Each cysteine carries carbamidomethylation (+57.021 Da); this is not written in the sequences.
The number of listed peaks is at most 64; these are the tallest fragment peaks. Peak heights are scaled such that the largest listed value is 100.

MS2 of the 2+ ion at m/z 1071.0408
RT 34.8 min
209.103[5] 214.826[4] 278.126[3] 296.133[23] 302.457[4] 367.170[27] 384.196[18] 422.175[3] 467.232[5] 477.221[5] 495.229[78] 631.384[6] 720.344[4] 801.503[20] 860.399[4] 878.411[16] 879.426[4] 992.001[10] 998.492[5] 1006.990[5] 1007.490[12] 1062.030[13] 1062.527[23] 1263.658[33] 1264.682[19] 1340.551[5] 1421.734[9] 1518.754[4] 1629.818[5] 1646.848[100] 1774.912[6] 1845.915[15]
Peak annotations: 631.384: y5+, 801.503: y7+, 1263.658: y11+, 1421.734: y13+, 1646.848: y15+, 1774.912: y16+, 1845.915: y17+, 992.001: y18++, 296.133: b3+, 367.170: b4+, 495.229: b5+, 720.344: b7+, 878.411: b9+, 1629.818: y15-NH3+, 278.126: b3-H2O+, 477.221: b5-H2O+, 860.399: b9-H2O+, 467.232: a5+, 1062.030: precursor-H2O++, 1062.527: precursor-NH3++, 209.103: internal-HA
Interpretation: TGHAQPQGTPYSDAVSQLRK
Estimated probability: 90%
Mass error: +0.4 ppm
Matched intensity: 83%
Bond coverage: 8 of 19
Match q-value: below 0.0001
Protein match: Uncharacterized protein (A0A7M7G0T6)
Position in protein: 89-108
Species: Nasonia vitripennis
Precursor neutral mass: 2140.067 Da

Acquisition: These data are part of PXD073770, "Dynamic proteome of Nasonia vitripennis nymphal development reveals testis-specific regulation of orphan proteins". This one is from Nasonia vitripennis. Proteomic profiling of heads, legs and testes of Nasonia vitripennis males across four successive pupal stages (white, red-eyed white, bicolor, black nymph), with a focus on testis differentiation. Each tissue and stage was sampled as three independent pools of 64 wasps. Proteolysis was carried out with trypsin. Run on Q Exactive HF.